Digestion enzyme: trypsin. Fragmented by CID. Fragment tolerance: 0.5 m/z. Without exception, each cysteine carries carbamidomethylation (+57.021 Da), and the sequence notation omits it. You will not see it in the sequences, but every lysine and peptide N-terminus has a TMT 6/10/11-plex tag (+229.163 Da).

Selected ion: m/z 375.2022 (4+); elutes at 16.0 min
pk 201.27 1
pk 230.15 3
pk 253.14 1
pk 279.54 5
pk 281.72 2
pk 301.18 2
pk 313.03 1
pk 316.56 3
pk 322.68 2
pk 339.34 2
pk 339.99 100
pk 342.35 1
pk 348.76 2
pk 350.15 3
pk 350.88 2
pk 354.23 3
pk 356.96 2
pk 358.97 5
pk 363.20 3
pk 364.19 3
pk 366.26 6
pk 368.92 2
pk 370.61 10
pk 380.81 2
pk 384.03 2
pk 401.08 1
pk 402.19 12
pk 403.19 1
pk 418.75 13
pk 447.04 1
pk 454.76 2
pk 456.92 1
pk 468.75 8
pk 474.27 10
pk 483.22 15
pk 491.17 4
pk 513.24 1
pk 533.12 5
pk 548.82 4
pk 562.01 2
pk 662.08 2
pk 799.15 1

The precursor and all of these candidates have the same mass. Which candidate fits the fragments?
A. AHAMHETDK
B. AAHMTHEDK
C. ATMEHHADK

C, namely ATMEHHADK.

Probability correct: 0.99
Identified fragments: y5³⁺ (279.54); b1 (301.18); y4²⁺ (350.15); y7³⁺ (366.26); parent-H2O⁴⁺ (370.61); b2 (402.19); b2 isotope (403.19); y5²⁺ (418.75); b6²⁺ (468.75); y6-H2O²⁺ or y2-NH3 (474.27); y6²⁺ (483.22); y2 (491.17); b3 (533.12); y7²⁺ (548.82)